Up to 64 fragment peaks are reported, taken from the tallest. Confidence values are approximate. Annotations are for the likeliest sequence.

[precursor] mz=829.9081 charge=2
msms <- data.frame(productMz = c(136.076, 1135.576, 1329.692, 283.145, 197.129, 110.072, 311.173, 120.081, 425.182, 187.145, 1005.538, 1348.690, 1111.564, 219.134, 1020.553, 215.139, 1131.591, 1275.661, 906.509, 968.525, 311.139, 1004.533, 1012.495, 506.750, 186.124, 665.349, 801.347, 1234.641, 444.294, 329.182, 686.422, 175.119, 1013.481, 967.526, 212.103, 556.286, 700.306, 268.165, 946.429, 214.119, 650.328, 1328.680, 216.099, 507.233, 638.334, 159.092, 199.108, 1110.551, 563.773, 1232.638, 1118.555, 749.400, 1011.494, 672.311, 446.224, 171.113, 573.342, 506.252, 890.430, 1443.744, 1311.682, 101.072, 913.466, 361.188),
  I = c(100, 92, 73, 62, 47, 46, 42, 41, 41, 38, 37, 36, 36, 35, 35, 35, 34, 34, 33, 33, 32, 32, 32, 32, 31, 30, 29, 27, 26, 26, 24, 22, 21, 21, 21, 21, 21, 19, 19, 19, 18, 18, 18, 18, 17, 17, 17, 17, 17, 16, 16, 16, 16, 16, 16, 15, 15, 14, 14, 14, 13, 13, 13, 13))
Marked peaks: 120.081 imm. F; 136.076 imm. Y; 175.119 y1; 283.145 a2; 311.139 b2; 361.188 internal FNV; 425.182 b3; 444.294 y4; 507.233 b4-NH3; 573.342 y5; 686.422 y6; 906.509 y8; 1020.553 y9; 1118.555 y10-NH3; 1135.576 y10; 1234.641 y11; 1348.690 y12
Candidate: YFNVDNGYLEGLVR
How sure: almost certain, 99%
Modified residues: none | Calculated monoisotopic mass: 1657.8100 Da | Explained intensity: 35% | Backbone bonds with an ion: 9 of 13 | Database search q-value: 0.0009 | Specificity: one end was not made by the enzyme | Order taken from the database: Y1-F2, G7-Y8, G11-V13

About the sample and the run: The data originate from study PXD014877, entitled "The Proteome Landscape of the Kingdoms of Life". Recorded for this sample: organism: Gallus gallus; fraction: high-pH fraction 7. Peptides were generated by digestion with trypsin. Instrument = Q Exactive; fragmentation = HCD.